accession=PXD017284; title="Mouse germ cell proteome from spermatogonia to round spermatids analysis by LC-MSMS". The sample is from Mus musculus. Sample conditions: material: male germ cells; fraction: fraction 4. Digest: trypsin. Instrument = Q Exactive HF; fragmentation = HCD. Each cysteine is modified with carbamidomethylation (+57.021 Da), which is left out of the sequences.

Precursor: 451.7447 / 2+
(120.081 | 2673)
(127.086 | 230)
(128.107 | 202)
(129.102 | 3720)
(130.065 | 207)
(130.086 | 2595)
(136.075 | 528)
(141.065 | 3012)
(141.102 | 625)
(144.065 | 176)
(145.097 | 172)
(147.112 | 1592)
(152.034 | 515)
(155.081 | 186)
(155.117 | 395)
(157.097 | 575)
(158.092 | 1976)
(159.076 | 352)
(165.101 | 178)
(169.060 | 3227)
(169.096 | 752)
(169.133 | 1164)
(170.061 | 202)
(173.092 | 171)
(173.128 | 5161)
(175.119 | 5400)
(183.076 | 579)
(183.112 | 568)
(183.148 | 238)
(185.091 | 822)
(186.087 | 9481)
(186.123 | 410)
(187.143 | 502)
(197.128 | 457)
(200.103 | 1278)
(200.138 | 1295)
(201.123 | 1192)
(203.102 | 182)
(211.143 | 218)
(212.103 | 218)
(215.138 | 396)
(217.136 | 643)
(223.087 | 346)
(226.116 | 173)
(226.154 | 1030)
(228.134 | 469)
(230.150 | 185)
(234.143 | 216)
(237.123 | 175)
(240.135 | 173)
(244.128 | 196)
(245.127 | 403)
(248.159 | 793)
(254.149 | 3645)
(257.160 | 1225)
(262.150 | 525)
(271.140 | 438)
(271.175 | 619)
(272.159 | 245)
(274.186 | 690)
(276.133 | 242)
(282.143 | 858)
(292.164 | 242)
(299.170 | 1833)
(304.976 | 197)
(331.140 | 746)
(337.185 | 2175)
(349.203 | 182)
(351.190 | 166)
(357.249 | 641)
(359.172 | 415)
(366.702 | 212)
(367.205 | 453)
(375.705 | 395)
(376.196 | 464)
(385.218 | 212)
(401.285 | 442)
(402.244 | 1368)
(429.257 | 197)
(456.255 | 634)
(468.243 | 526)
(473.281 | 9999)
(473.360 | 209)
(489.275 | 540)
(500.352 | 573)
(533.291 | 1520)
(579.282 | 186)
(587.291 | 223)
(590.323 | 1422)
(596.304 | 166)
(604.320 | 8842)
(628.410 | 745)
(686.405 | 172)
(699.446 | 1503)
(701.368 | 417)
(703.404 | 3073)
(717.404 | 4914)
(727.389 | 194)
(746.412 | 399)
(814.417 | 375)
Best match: ANLMAQVR
Match confidence: 99%
PTMs: none; Formula: C37H67N13O11S; Intensity explained: 49%; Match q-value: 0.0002; Source protein: Pericentrin (Pcnt, P48725); Observed mass: 901.475 Da; Order not shown by the fragments: A1-N2
Annotation:
mz,ion
158.092,a2
169.060,b2-NH3
170.061,b2-NH3 M+1
175.119,y1
186.087,b2
200.103,internal AQ
200.138,internal NL-CO
228.134,internal NL
257.160,y2-NH3
271.175,a3
274.186,y2
282.143,b3-NH3
299.170,b3
331.140,internal MAQ
359.172,internal NLM
385.218,y3-NH3
402.244,y3
456.255,y4-NH3
473.281,y4
587.291,y5-NH3
604.320,y5
717.404,y6
814.417,y7-NH3